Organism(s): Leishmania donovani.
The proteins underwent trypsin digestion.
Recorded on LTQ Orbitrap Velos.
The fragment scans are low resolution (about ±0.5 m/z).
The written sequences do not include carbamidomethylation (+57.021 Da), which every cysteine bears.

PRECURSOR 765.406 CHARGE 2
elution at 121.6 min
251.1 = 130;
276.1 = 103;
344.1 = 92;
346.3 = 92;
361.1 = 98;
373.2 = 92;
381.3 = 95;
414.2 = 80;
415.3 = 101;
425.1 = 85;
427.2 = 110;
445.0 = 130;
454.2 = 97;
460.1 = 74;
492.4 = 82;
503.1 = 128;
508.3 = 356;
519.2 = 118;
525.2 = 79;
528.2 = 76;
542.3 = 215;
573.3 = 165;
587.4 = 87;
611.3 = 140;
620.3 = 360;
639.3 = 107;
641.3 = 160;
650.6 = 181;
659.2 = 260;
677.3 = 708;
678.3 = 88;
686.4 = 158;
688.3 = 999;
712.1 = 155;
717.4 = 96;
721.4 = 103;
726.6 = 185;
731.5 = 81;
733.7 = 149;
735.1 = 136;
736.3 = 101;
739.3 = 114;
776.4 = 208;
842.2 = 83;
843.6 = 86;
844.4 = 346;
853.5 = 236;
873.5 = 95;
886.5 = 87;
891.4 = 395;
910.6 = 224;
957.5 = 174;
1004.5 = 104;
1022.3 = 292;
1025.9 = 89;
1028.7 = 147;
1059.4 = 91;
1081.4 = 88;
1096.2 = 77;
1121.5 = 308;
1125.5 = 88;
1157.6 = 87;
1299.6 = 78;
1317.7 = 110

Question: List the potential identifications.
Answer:
#1 VLPVVMDVGTNTER (0.99)

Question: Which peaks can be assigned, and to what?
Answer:
* 381.3 = a4
* 508.3 = b5
* 519.2 = y4
* 620.3 = y5
* 639.3 = b6
* 659.2 = y12 2+ or y6-H2O
* 677.3 = y6
* 678.3 = y6 M+1
* 776.4 = y7
* 853.5 = b8
* 891.4 = y8
* 910.6 = b9
* 1022.3 = y9
* 1121.5 = y10
* 1125.5 = b11
* 1299.6 = y12-H2O
* 1317.7 = y12

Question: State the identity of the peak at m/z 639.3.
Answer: m/z 639.3 corresponds to b6, i.e. the first 6 residues (VLPVVM), charge 1+.

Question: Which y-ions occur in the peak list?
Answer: y4, y5, y6, y7, y8, y9, y10 and y12.

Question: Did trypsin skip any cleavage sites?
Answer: No, none.

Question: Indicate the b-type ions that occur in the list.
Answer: b5, b6, b8, b9 and b11.